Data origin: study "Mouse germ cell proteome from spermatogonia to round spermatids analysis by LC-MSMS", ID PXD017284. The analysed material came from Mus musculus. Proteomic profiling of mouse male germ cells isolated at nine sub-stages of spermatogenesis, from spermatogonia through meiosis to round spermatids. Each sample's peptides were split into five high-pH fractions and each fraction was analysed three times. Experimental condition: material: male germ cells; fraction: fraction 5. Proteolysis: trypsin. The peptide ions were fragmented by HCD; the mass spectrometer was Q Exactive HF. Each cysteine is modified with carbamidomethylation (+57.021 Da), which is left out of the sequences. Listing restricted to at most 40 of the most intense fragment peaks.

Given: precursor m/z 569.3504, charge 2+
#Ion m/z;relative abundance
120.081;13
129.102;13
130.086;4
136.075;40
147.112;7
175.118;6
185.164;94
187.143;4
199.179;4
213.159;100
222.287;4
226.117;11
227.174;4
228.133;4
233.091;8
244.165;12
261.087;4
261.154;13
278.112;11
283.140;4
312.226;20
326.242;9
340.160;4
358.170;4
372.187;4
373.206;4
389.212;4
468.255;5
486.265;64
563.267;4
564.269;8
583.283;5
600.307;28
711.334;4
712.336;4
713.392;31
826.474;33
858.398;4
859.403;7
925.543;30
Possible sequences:
* VLVLLNPQGGK (confidence 0.99)
Mods: none | Mass error: -4.8 ppm | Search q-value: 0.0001 | From protein: Sphingosine kinase 1 (Sphk1, Q8CI15) | Taxon: Mus musculus | Observed mass: 1136.686 Da
What each peak is: 213.159 is b(2) | 185.164 is a(2) | 486.265 is y(5) | 826.474 is y(8) | 713.392 is y(7) | 925.543 is y(9) | 600.307 is y(6) | 312.226 is b(3) | 261.154 is y(3) | 129.102 is y(1)-18 | 226.117 is PQ internal | 326.242 is LVL internal | 147.112 is y(1) | 583.283 is y(6)-17 | 372.187 is y(4)-17 | 389.212 is y(4) | 228.133 is LN internal | 340.160 is NPQ internal | 227.174 is LL internal | 199.179 is LL-28 internal | 283.140 is PQG internal | 130.086 is y(1)-17